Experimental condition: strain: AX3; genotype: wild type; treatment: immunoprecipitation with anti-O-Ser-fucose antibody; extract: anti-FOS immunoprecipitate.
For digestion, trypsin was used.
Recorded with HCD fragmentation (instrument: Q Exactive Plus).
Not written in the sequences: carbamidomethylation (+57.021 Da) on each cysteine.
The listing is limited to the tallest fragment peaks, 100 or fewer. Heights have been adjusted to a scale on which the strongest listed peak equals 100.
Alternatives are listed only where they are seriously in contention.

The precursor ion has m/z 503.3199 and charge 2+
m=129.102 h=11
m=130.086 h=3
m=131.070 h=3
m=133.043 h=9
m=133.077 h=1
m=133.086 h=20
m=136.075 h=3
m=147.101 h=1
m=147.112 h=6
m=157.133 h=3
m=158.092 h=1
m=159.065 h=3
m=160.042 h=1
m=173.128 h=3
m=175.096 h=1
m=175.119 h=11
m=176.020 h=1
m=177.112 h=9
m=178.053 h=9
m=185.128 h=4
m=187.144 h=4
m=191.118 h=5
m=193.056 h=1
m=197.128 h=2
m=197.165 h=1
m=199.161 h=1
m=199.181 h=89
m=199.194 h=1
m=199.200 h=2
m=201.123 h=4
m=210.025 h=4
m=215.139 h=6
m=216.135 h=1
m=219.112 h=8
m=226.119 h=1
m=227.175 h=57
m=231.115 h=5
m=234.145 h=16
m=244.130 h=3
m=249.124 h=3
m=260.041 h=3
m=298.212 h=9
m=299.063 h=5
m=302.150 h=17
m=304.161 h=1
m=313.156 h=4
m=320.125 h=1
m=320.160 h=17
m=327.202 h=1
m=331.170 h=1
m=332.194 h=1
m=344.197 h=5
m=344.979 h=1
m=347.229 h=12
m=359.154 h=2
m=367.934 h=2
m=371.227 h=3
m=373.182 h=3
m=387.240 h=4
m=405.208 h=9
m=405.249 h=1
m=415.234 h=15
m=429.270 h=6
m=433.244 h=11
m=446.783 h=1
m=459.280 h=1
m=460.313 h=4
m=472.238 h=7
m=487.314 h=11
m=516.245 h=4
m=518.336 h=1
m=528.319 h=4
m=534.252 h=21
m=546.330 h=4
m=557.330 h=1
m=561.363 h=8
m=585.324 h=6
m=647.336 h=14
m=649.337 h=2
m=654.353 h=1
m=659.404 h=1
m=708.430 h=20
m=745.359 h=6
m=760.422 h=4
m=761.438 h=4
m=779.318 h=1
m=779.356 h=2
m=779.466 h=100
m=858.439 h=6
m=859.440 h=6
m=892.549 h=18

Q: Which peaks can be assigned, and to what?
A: {"y1-H2O": 129.102, "y1-NH3": 130.086, "y1": 147.112, "int. LA-CO": 157.133, "int. IS-CO": 173.128, "int. LA": 185.128, "int. TI-CO": 187.144, "int. AF-CO": 191.118, "int. TI-H2O": 197.128, "a2": 199.181, "int. IS": 201.123, "int. TI": 215.139, "y2-H2O": 216.135, "int. AF": 219.112, "b2": 227.175, "int. FT-H2O": 231.115, "y2": 234.145, "int. FT": 249.124, "b3": 298.212, "int. AFT-H2O": 302.150, "int. AFT": 320.160, "int. LAF": 332.194, "y3": 347.229, "int. LAFT": 433.244, "y8^2+": 446.783, "y4": 460.313, "a5": 518.336, "b5-H2O": 528.319, "b5": 546.330, "y5": 561.363, "y6": 708.430, "y7": 779.466, "y8": 892.549}

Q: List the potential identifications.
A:
1) ILAFTIISK	very strong
Likely co-fragmented peptide: KDDILCLLETER (3+, m/z 502.26): y1 175.119, b2 244.130, y2 304.161, b3 359.154, y3 405.208, b4 472.238, y4 534.252, b5 585.324, y5 647.336, b6 745.359, y6 760.422, b7 858.439